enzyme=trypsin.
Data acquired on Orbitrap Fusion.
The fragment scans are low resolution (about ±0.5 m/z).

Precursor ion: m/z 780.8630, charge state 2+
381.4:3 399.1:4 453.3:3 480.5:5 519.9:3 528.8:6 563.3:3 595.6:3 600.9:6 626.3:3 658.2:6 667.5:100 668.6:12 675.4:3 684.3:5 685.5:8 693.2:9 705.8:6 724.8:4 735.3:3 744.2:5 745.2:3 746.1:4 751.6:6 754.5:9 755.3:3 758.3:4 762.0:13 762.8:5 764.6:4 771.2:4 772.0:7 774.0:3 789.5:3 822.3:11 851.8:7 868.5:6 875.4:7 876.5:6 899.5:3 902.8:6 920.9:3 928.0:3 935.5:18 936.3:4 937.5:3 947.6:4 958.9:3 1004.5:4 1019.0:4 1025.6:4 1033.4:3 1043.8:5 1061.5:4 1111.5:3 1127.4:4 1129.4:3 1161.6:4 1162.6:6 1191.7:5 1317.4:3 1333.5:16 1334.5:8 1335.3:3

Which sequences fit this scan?
LNPDWIEDQSSEK
Conf.: confident

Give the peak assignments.
626.3: b5; 667.5: y11²⁺; 693.2: y6; 822.3: y7; 868.5: b7; 935.5: y8; 936.3: y8 M+1; 1111.5: b9; 1333.5: y11; 1334.5: y11 M+1

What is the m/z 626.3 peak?
You are looking at b5 at m/z 626.3, which corresponds to the first 5 residues (LNPDW), charge 1+.